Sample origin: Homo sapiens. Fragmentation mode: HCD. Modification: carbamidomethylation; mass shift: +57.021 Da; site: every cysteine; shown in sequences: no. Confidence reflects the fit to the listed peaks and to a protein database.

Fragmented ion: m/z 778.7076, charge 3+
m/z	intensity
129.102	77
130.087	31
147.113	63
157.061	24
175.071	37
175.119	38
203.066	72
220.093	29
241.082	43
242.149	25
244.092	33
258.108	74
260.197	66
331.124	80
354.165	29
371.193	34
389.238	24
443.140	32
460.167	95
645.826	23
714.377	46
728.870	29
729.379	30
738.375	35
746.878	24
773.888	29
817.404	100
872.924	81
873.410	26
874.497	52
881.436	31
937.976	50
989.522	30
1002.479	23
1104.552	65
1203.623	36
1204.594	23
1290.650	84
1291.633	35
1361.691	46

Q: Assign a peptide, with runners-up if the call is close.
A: SDQELQSANASVDDSRLEELK
Chance of being right: 99%

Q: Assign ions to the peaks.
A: 147.113 (y1), 260.197 (y2), 389.238 (y3), 874.497 (y7), 989.522 (y8), 1104.552 (y9), 1203.623 (y10), 1290.650 (y11), 645.826 (y11^2), 1361.691 (y12), 738.375 (y13^2), 773.888 (y14^2), 817.404 (y15^2), 881.436 (y16^2), 937.976 (y17^2), 203.066 (b2), 331.124 (b3), 460.167 (b4), 129.102 (y1-18), 130.087 (y1-17), 872.924 (y16-17^2), 443.140 (b4-17), 175.071 (a2), 242.149 (LQ internal), 244.092 (DQ internal), 258.108 (QE internal), 371.193 (QEL internal)

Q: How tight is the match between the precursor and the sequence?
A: By calculation the m/z is 778.7067, which means an error of +1.2 ppm.

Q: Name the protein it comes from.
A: Ubiquitin-like modifier-activating enzyme 1 (UBA1, P22314), residues 810 to 830.